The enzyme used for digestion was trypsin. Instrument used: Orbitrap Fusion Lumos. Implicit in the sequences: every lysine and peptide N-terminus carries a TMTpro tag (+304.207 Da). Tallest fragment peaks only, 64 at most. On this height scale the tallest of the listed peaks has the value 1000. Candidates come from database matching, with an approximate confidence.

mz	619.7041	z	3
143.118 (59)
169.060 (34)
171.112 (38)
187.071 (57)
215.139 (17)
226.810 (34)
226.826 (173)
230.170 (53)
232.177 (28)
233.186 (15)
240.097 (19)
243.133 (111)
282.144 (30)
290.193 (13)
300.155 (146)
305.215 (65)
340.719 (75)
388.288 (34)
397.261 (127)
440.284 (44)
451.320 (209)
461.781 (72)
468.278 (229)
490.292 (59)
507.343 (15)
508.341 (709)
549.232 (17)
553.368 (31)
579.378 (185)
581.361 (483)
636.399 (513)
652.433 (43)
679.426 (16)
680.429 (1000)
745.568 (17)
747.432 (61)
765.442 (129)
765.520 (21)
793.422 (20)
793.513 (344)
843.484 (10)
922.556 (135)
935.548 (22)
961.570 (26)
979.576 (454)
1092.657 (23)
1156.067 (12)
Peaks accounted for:
| m/z | ion |
|---|---|
| 143.118 | internal GL-CO |
| 169.060 | internal EG-H2O |
| 171.112 | internal GL |
| 187.071 | internal EG |
| 215.139 | internal IE-CO |
| 243.133 | internal IE |
| 282.144 | internal IEG-H2O |
| 290.193 | y3^2 |
| 300.155 | internal IEG |
| 305.215 | whole tag |
| 440.284 | a1 |
| 451.320 | y1 |
| 468.278 | b1 |
| 508.341 | y2 |
| 553.368 | a2 |
| 579.378 | y3 |
| 581.361 | b2 |
| 636.399 | y4 |
| 652.433 | a3 |
| 680.429 | b3 |
| 747.432 | y5-H2O |
| 765.442 | y5 |
| 765.520 | a4 |
| 793.513 | b4 |
| 922.556 | b5 |
| 935.548 | y7 |
| 961.570 | b6-H2O |
| 979.576 | b6 |
| 1092.657 | b7 |
Putative peptide: YIVIEGLEGAGK
Match probability: 0.99
Monoisotopic mass: 1856.0904 Da; Error: +0.0 ppm; Matched intensity: 87%